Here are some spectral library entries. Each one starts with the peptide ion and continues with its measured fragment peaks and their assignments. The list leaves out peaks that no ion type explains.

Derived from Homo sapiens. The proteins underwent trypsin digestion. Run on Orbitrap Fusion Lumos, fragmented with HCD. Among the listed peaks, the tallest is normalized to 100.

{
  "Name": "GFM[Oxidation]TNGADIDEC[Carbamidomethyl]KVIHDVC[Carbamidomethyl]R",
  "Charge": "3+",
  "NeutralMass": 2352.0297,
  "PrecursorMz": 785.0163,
  "mz_array": [175.119,177.102,205.097,352.132,434.218,549.245,686.303,715.829,772.371,799.387,829.883,865.407,893.913,898.455,942.430,950.933,951.436,992.949,1001.457,1001.958,1430.647],
  "intensity_array": [23,62,37,25,42,42,85,24,51,87,49,24,97,52,30,49,69,34,72,100,27],
  "ion": ["y(1)","a(2)","b(2)","b(3)","y(3)","y(4)","y(5)","y(11)++","y(12)++","y(6)","y(13)++","y(14)++","y(15)++","y(7)","y(16)-NH3++","y(16)++","y(16)++ isotope","y(17)-NH3++","y(17)++","y(17)++ isotope","y(11)"]
}
Match probability: 0.99

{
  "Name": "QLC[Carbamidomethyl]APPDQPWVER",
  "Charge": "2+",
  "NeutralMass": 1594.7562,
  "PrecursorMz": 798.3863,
  "mz_array": [133.042,175.118,214.154,224.139,226.118,242.149,304.161,310.139,384.169,385.153,402.180,438.198,455.206,473.217,513.753,562.279,686.361,789.379,814.419,929.448,1026.498,1106.525,1123.551,1194.589,1354.617],
  "intensity_array": [11,8,15,6,5,9,3,3,10,19,13,8,8,5,3,50,15,15,27,7,22,7,100,23,24],
  "ion": ["Imm-C(cam)","y(1)","a(2)","b(2)-H2O","internal QP","b(2)","y(2)","internal PPD","b(3)-H2O","b(3)-NH3","b(3)","internal PPDQ","b(4)-H2O","b(4)","y(8)++","y(9)++","y(5)","precursor-H2O++","y(6)","y(7)","y(8)","y(9)-NH3","y(9)","y(10)","y(11)"]
}
Match probability: 0.99

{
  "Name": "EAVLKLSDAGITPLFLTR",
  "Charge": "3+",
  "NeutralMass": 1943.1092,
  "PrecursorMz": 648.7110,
  "mz_array": [171.112,173.091,175.118,183.076,183.149,201.086,211.143,215.138,242.186,272.160,276.166,282.144,300.155,312.192,358.212,373.731,389.250,424.255,536.319,590.832,591.334,599.837,643.040,654.419,746.456,838.465,847.503,856.481,899.523,909.506,966.523,984.535,1017.607,1070.629,1097.617,1198.668],
  "intensity_array": [3,6,4,3,6,12,6,4,3,2,4,2,7,2,3,22,6,11,27,2,3,3,3,3,100,6,37,3,2,2,10,25,4,3,5,3],
  "ion": ["internal AV","a(2)","y(1)","b(2)-H2O","internal PL-CO","b(2)","internal PL","internal IT","internal LK","a(3)","y(2)","b(3)-H2O","b(3)","internal ITP","internal PLF","y(6)++","y(3)","y(7)++","y(4)","b(12)-H2O++","b(12)-H2O++ isotope","b(12)++","precursor-NH3+++","b(6)","y(6)","b(8)-H2O","y(7)","b(8)","y(17)-NH3++","b(9)-H2O","b(10)-H2O","b(10)","y(9)","y(10)-H2O","b(11)","b(12)"]
}
Match probability: 0.99

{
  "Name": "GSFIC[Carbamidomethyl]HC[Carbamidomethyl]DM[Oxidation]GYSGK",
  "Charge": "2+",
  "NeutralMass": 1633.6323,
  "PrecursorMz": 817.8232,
  "mz_array": [147.113,204.134,274.119,291.166,292.129,377.219,405.213,511.251,535.706,583.722,594.288,615.720,640.266,658.287,672.263,674.309,702.304,713.798,745.798,773.314,785.824,808.819,862.333,869.346,933.343,977.361,1006.405,1070.402,1166.435,1181.417,1230.432,1279.520,1280.489,1316.486,1343.516,1344.486],
  "intensity_array": [9,20,40,36,13,8,10,11,6,11,9,16,9,16,12,7,9,10,9,7,100,12,6,16,21,17,22,31,24,8,34,6,10,6,6,14],
  "ion": ["y(1)","y(2)","b(3)-H2O","y(3)","b(3)","a(4)","b(4)","y(5)","y(9)++","y(10)-CH4SO++","y(6)-CH4SO","y(10)++","y(11)-CH4SO++","y(6)","y(11)++","a(6)","b(6)","y(12)-CH4SO++","y(12)++","y(7)","precursor-CH4SO++","precursor-H2O++","b(7)","y(8)-CH4SO","y(8)","b(8)","y(9)-CH4SO","y(9)","y(10)-CH4SO","b(10)","y(10)","y(11)-CH4SO","b(11)-CH4SO","a(11)","y(11)","b(11)"]
}
Match probability: 0.99

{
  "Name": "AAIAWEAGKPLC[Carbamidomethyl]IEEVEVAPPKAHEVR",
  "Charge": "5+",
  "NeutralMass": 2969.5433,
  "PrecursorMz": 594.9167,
  "mz_array": [157.134,159.092,169.097,175.119,185.128,186.124,201.123,211.144,229.118,230.129,256.166,258.124,274.187,311.847,327.203,387.166,418.741,467.267,502.786,552.320,611.326,616.841,642.324,666.375,691.699,730.896,777.082,795.418,820.097,836.473,933.526,1004.560,1037.043],
  "intensity_array": [6,16,6,8,8,8,10,6,11,7,24,16,13,6,12,6,15,100,25,20,7,32,6,13,7,15,14,13,16,28,36,11,19],
  "ion": ["internal AI-CO","Imm-W","internal AP","y(1)","internal AI","internal GK","internal EV-CO","internal PL","internal EV","internal AW-CO","b(3)","internal AW","y(2)","y(8)+++","b(4)","internal AWE","y(7)++","y(8)++","y(9)++","y(10)++","y(5)","y(11)++","b(6)","y(12)++","y(18)+++","y(13)++","y(21)+++","y(14)++","y(22)+++","y(7)","y(8)","y(9)","y(18)++"]
}
Match probability: 0.99